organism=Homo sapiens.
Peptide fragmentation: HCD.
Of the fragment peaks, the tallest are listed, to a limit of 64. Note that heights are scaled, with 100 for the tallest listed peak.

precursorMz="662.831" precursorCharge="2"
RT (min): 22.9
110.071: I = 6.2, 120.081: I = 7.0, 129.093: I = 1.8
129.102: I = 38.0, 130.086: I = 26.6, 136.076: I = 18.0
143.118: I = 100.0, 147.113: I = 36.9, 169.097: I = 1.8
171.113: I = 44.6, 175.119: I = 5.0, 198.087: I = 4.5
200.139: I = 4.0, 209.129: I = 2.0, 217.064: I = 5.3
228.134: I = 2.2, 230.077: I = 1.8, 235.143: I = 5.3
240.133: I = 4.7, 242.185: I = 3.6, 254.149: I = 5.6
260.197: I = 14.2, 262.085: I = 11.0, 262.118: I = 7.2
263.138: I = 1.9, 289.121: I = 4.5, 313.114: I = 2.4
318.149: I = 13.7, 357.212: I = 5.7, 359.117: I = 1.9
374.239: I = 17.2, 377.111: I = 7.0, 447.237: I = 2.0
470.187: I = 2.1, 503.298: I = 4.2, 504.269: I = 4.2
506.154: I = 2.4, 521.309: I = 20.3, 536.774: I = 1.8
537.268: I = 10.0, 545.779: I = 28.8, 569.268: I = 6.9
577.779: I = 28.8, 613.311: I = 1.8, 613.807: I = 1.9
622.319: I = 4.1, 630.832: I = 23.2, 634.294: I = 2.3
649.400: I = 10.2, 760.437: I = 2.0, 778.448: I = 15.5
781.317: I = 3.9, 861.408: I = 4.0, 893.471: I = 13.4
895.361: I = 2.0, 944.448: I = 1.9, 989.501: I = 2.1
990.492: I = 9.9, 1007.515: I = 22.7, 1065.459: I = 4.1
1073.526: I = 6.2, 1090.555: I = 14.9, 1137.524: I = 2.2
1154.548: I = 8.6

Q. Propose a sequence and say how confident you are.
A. GIM[+15.9949]NDEKFNLK, very strong, 99%

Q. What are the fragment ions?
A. 120.081 (immonium F), 129.102 (y1-H2O), 130.086 (y1-NH3), 143.118 (a2), 147.113 (y1), 171.113 (b2), 200.139 (int NL-CO), 228.134 (int NL), 230.077 (int ND), 242.185 (y2-H2O), 254.149 (b3-CH4SO), 260.197 (y2), 262.085 (int M[+15.9949]N), 262.118 (int FN), 318.149 (b3), 357.212 (y3-NH3), 359.117 (int NDE), 374.239 (y3), 377.111 (int M[+15.9949]ND), 447.237 (y7^2), 503.298 (y4-H2O), 506.154 (int M[+15.9949]NDE), 521.309 (y4), 545.779 (y9-CH4SO^2), 569.268 (y9-NH3^2), 577.779 (y9^2), 630.832 (prec-CH4SO^2), 649.400 (y5), 760.437 (y6-H2O), 778.448 (y6), 893.471 (y7), 989.501 (y8-H2O), 990.492 (y8-NH3), 1007.515 (y8), 1065.459 (b9), 1090.555 (y9-CH4SO), 1137.524 (y9-NH3), 1154.548 (y9)

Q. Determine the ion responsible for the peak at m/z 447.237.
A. Peak m/z 447.237 -> y7^2: the last 7 residues (DEKFNLK), charge 2+.